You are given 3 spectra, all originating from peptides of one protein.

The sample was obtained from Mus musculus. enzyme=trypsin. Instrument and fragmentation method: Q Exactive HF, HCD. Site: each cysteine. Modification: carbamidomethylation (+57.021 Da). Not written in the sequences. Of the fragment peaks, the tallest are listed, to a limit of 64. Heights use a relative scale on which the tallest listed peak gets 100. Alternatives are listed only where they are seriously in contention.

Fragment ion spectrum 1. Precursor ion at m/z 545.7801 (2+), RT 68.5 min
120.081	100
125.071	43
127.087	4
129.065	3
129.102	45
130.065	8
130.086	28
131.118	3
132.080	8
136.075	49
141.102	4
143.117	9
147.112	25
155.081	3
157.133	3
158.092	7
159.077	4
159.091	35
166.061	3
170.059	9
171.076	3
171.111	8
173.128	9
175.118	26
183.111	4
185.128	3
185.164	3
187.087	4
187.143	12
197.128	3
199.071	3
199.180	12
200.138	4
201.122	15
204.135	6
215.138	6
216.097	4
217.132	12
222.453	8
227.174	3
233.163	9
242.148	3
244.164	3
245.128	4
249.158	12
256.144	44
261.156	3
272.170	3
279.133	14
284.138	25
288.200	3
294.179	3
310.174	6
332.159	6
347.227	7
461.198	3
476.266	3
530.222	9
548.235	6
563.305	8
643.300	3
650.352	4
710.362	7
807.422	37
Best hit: PWPFSESIK (99%)
Interpreted peaks:
ion	m/z
imm. F	120.081
y1-18	129.102
y1-17	130.086
y1	147.112
imm. W	159.091
int SI-28	173.128
int SI-18	183.111
int SI	201.122
int PF-28	217.132
int PF	245.128
a2	256.144
b2	284.138
int PFS	332.159
y3	347.227
int PFSE	461.198
y4	476.266
int PFSES	548.235
y5	563.305
y6	710.362
y7	807.422

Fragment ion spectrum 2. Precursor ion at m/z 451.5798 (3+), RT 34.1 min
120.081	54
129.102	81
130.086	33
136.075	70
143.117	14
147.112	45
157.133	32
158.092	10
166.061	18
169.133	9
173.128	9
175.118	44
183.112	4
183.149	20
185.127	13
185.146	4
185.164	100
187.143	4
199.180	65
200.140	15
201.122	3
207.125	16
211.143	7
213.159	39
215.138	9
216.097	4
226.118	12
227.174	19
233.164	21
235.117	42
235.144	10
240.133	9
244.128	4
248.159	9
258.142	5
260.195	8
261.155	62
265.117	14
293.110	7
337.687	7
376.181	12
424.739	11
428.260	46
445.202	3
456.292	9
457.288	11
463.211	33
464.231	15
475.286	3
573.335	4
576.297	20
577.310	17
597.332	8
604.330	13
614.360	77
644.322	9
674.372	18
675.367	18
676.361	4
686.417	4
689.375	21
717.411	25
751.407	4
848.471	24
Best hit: IVYEPHPQLTR (99%)
Interpreted peaks:
ion	m/z
imm. Y	136.075
y1-17	158.092
y1	175.118
a2	185.164
b2	213.159
y7^2	424.739
y5-17	597.332
y5	614.360
y7	848.471

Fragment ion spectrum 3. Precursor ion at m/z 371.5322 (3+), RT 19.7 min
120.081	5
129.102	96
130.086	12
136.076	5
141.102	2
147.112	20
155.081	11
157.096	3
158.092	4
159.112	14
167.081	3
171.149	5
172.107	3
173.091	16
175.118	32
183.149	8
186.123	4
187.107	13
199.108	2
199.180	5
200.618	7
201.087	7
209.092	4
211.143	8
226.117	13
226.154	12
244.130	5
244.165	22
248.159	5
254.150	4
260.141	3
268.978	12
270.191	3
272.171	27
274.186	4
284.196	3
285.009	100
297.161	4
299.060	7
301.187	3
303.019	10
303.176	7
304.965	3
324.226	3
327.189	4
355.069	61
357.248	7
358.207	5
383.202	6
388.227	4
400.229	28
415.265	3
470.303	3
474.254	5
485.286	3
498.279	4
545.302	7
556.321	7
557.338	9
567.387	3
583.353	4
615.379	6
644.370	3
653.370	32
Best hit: AEMKPGVPQR (99%)
Interpreted peaks:
ion	m/z
y1-17	158.092
a2	173.091
y1	175.118
y3^2	200.618
b2	201.087
int PGV	254.150
y2	303.176
y6^2	327.189
y3-17	383.202
y3	400.229
y5	556.321
y6	653.370

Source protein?
Autophagy-related protein 2 homolog B (Atg2b, Q80XK6).